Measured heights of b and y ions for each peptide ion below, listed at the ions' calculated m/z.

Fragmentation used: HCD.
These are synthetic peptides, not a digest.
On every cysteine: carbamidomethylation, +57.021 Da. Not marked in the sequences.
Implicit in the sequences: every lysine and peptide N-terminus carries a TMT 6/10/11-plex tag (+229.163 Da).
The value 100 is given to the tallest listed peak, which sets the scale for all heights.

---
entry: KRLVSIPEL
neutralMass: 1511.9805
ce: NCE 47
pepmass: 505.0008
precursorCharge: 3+
mzs: [132.102, 261.145, 294.218, 358.197, 372.268, 428.810, 478.344, 521.860, 578.403, 955.682, 1042.714]
intensities: [32, 4, 2, 7, 31, 12, 29, 100, 10, 3, 5]
ann: ["y1", "y2", "b1++", "y3", "b2++", "b3++", "b4++", "b5++", "b6++", "b4", "b5"]

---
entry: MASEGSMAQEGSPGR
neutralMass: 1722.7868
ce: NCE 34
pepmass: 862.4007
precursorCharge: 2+
mzs: [175.119, 232.140, 329.193, 361.211, 416.225, 432.248, 473.247, 519.280, 602.289, 648.322, 705.344, 730.348, 792.376, 801.385, 923.416, 932.425, 994.453, 1019.457, 1076.479, 1122.512, 1205.521, 1251.555, 1292.554, 1308.576, 1363.591, 1395.608, 1549.682]
intensities: [21, 3, 47, 100, 10, 61, 96, 31, 16, 48, 15, 13, 34, 19, 32, 11, 30, 11, 51, 22, 18, 33, 42, 13, 59, 25, 10]
ann: ["y1", "y2", "y3", "b1", "y4", "b2", "y5", "b3", "y6", "b4", "b5", "y7", "b6", "y8", "b7", "y9", "b8", "y10", "y11", "b9", "y12", "b10", "y13", "b11", "y14", "b12", "b14"]

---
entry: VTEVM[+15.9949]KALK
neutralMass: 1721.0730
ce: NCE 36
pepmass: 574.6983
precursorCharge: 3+
mzs: [329.239, 376.276, 430.286, 459.331, 489.360, 532.849, 559.329, 581.849, 582.383, 617.367, 646.904, 658.397, 673.910, 697.428, 805.433, 917.655]
intensities: [100, 76, 29, 33, 41, 11, 59, 10, 17, 14, 10, 36, 16, 46, 3, 8]
ann: ["b1", "y1", "b2", "y4++", "y2", "y5++", "b3", "b6++", "y6++", "b7++", "y7++", "b4", "b8++", "y8++", "b5", "y4"]

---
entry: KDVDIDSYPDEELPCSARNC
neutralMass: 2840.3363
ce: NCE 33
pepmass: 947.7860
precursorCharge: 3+
mzs: [179.048, 293.091, 294.218, 351.731, 401.265, 432.676, 449.193, 458.779, 489.218, 515.321, 520.230, 572.834, 587.428, 607.262, 616.350, 697.882, 702.455, 724.301, 746.408, 767.292, 801.523, 803.922, 805.832, 864.345, 868.443, 916.550, 932.964, 977.429, 989.507, 1029.635, 1106.472, 1144.661, 1231.693, 1235.514, 1350.541, 1394.757, 1447.594, 1697.689]
intensities: [5, 1, 1, 29, 4, 18, 3, 77, 2, 11, 4, 100, 5, 5, 80, 43, 6, 9, 4, 9, 2, 22, 2, 94, 13, 13, 25, 18, 11, 3, 9, 10, 10, 14, 7, 10, 31, 3]
ann: ["y1", "y2", "b1++", "b2++", "b3++", "y7++", "y3", "b4++", "y8++", "b5++", "y4", "b6++", "b1", "y5", "b7++", "b8++", "b2", "y12++", "b9++", "y6", "b3", "b10++", "y13++", "y7", "b11++", "b4", "b12++", "y8", "b13++", "b5", "y9", "b6", "b7", "y10", "y11", "b8", "y12", "y14"]

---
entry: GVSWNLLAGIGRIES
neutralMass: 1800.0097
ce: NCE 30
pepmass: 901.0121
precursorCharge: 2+
mzs: [287.192, 348.177, 386.260, 473.292, 504.278, 561.299, 659.371, 674.383, 727.427, 731.405, 773.414, 783.970, 802.442, 848.491, 886.498, 915.526, 999.582, 1028.610, 1070.620, 1127.641, 1142.653, 1240.725, 1297.747, 1328.732, 1415.764, 1514.833]
intensities: [15, 2, 39, 20, 3, 17, 12, 4, 39, 22, 21, 14, 24, 100, 33, 18, 23, 8, 19, 10, 12, 9, 1, 5, 12, 3]
ann: ["b1", "y3", "b2", "b3", "y4", "y5", "b4", "y6", "b12++", "y7", "b5", "b13++", "y8", "b14++", "b6", "y9", "b7", "y10", "b8", "b9", "y11", "b10", "b11", "y12", "y13", "y14"]